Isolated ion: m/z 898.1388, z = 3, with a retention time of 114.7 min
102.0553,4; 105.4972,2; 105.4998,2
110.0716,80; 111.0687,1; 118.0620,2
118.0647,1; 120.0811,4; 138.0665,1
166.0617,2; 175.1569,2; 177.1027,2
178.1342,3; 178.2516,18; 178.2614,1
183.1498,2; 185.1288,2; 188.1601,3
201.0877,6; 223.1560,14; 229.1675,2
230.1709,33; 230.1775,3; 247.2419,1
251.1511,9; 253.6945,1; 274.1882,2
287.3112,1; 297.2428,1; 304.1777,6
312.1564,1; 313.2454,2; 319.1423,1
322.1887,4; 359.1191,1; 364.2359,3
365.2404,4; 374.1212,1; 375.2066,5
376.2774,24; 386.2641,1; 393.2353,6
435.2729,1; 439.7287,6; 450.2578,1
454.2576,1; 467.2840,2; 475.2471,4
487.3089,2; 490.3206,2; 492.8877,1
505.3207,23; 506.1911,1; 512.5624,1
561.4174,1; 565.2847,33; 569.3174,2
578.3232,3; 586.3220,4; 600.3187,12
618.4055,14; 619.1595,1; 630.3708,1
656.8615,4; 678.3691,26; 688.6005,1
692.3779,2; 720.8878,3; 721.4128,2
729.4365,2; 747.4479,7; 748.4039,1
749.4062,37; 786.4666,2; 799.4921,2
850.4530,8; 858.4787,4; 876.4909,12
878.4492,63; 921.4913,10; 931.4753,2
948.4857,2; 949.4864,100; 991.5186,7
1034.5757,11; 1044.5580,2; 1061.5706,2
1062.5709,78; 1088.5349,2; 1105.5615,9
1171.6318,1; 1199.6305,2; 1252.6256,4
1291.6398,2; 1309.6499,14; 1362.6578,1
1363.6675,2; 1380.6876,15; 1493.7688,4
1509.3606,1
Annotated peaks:
imm E	102.06
imm H	110.07
imm F	120.08
LA internal	185.13
AE internal	201.09
LH-28 internal	223.16
tag ion	230.17
LH internal	251.15
GFN internal	319.14
ALH internal	322.19
NDE internal	359.12
LHL internal	364.24
a1	365.24
DEE internal	374.12
y1	376.28
b1	393.24
ALHL internal	435.27
b2	450.26
y2-18	487.31
y2	505.32
FNDE internal	506.19
b3	565.28
b9^2	600.32
y3	618.41
b10^2	656.86
b4	678.37
b11^2	692.38
b12^2	720.89
a5	721.41
y4-18	729.44
y4	747.45
b5	749.41
a6	850.45
y5-18	858.48
y5	876.49
b6	878.45
a7	921.49
b7-18	931.48
b7	949.49
y6	991.52
a8	1034.58
b8-18	1044.56
b8	1062.57
y7-17	1088.53
y7	1105.56
a9	1171.63
b9	1199.63
y8	1252.63
y9-18	1291.64
y9	1309.65
y10-17	1363.67
y10	1380.69
y11	1493.77
Peptide candidates: {"(tmt)-YGDLAEALHLAGFNDEEIEK(tmt)": 0.99}
PTMs: a TMT 6/10/11-plex tag on the N-terminus and a TMT 6/10/11-plex tag on K20
Calculated mass: 2691.3798 Da
Backbone bonds with an ion: 19 of 19
Protein match: Membrane dipeptidase (Dhaf_3100, B8G062)
Protein's organism: Desulfitobacterium hafniense
Order taken from the database: none

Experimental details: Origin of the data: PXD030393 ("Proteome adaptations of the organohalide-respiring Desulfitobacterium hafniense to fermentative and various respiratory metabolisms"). The specimen is from Desulfitobacterium hafniense DCB-2. Sample conditions: strain: DCB-2; material: cells; extract: OFF-Gel peptide fraction; fraction: 01. Digestion of the proteins employed trypsin. For these measurements the instrument was Orbitrap Fusion Lumos and fragmentation was done by HCD.